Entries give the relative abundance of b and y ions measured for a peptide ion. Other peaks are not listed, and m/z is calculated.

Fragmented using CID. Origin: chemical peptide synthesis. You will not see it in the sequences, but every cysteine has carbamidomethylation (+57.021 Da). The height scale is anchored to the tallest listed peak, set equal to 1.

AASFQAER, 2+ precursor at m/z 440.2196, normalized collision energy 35
(143.081 0.18) [b2]
(175.119 0.13) [y1]
(230.114 0.17) [b3]
(252.132 0.02) [y4²⁺]
(304.162 0.12) [y2]
(325.666 0.05) [y5²⁺]
(369.182 0.92) [y6²⁺]
(375.199 0.43) [y3]
(377.182 0.09) [b4]
(404.701 0.20) [y7²⁺]
(503.257 0.44) [y4]
(505.241 0.14) [b5]
(576.278 0.08) [b6]
(650.326 0.38) [y5]
(705.320 0.11) [b7]
(737.358 1.00) [y6]
(808.395 0.02) [y7]

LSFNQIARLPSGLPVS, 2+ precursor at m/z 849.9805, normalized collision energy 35
(302.171 0.23) [y3]
(415.255 0.03) [y4]
(462.235 0.02) [b4]
(472.277 0.02) [y5]
(555.338 0.02) [y11²⁺]
(559.309 0.01) [y6]
(570.830 0.01) [b10²⁺]
(590.293 0.03) [b5]
(614.346 0.01) [b11²⁺]
(619.367 0.01) [y12²⁺]
(642.857 0.10) [b12²⁺]
(656.361 0.61) [y7]
(676.388 0.02) [y13²⁺]
(699.399 0.25) [b13²⁺]
(703.377 0.05) [b6]
(747.925 0.21) [b14²⁺]
(749.922 0.04) [y14²⁺]
(769.445 0.32) [y8]
(774.414 0.06) [b7]
(793.438 0.15) [y15²⁺]
(797.459 0.73) [b15²⁺]
(925.547 0.18) [y9]
(930.516 0.23) [b8]
(996.584 0.23) [y10]
(1043.600 0.85) [b9]
(1109.668 0.09) [y11]
(1140.652 0.03) [b10]
(1227.684 0.08) [b11]
(1237.726 0.02) [y12]
(1284.706 0.07) [b12]
(1351.769 0.01) [y13]
(1397.790 1.00) [b13]

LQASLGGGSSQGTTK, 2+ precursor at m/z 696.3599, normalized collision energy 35
(242.150 0.13) [b2]
(248.160 0.02) [y2]
(313.187 0.08) [b3]
(349.208 0.02) [y3]
(383.190 0.04) [y8²⁺]
(400.219 0.04) [b4]
(406.230 0.07) [y4]
(440.212 0.02) [y10²⁺]
(496.754 0.05) [y11²⁺]
(513.303 0.15) [b5]
(534.288 0.05) [y5]
(570.325 0.06) [b6]
(575.789 0.07) [y13²⁺]
(621.320 0.12) [y6]
(627.346 0.04) [b7]
(639.818 0.10) [y14²⁺]
(684.367 0.07) [b8]
(708.352 0.08) [y7]
(765.374 0.14) [y8]
(771.400 0.03) [b9]
(822.395 0.34) [y9]
(858.432 0.03) [b10]
(879.417 1.00) [y10]
(986.490 0.05) [b11]
(992.501 0.19) [y11]
(1043.512 0.01) [b12]
(1079.533 0.26) [y12]
(1144.559 0.03) [b13]
(1150.570 0.49) [y13]
(1245.607 0.03) [b14]